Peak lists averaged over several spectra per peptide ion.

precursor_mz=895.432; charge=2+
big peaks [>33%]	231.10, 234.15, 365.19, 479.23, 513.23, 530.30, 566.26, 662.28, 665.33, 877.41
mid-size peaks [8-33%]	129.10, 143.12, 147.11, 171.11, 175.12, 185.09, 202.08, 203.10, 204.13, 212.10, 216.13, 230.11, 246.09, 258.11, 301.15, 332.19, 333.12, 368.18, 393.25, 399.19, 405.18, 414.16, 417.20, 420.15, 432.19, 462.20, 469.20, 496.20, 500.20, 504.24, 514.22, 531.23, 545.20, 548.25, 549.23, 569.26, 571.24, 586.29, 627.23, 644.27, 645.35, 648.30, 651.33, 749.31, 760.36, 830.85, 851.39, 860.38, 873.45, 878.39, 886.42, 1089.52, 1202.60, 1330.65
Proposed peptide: QTTEGALSEIN[Deamidated]N[Deamidated]NLQR, 0.95
From protein: Flagellin (fliC, P04949); Residues: 76-91
Fragment matches: y4 530.30; y6 760.36; y9 1089.52; y7 873.45; y10 1202.60; b5-NH3 500.20; b6-NH3 571.24; y12 1330.65; b2 230.11; b2-H2O 212.10; y1 175.12

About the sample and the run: Organism of origin: Escherichia coli. The fragmentation method was HCD.